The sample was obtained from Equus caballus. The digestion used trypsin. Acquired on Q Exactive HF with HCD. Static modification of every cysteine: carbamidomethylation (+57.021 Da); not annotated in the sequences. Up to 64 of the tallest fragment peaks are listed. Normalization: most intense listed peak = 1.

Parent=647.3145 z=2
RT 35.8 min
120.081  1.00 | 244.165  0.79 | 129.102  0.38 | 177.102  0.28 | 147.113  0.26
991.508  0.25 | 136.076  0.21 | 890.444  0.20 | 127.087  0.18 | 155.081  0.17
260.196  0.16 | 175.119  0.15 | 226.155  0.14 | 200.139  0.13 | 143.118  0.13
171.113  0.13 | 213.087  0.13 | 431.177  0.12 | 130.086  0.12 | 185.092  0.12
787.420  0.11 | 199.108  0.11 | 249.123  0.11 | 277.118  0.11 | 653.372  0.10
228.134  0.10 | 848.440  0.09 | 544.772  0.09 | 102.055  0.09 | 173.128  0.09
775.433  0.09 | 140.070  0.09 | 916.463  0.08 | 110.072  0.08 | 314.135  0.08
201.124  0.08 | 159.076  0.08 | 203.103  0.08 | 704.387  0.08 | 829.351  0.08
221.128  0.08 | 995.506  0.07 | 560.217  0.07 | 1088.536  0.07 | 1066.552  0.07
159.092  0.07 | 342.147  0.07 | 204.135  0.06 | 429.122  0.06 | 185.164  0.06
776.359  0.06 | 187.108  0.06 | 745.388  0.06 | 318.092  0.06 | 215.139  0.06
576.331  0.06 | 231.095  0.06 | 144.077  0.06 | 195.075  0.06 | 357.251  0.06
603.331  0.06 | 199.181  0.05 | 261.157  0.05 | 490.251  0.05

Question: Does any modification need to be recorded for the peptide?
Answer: No, none.

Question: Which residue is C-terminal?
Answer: Lysine, K.

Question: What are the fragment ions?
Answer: 147.11 y1 +K | 244.17 y2 +P | 357.25 y3 +I | 787.42 y7 | 916.46 y8 +E | 231.10 b2 +ET | 129.10 y1-H2O | 130.09 y1-NH3 | 226.16 y2-H2O | 213.09 b2-H2O | 102.06 a1 | 203.10 a2 | 318.09 int DSD | 431.18 int DSDL | 120.08 imm. F

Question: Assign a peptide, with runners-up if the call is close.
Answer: ETFEDSDLIPK 99%

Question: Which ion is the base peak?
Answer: m/z 120.081, ion imm. F, the immonium ion of phenylalanine.

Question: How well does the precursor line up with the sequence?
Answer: The error is +0.6 ppm, given a calculated m/z of 647.3141.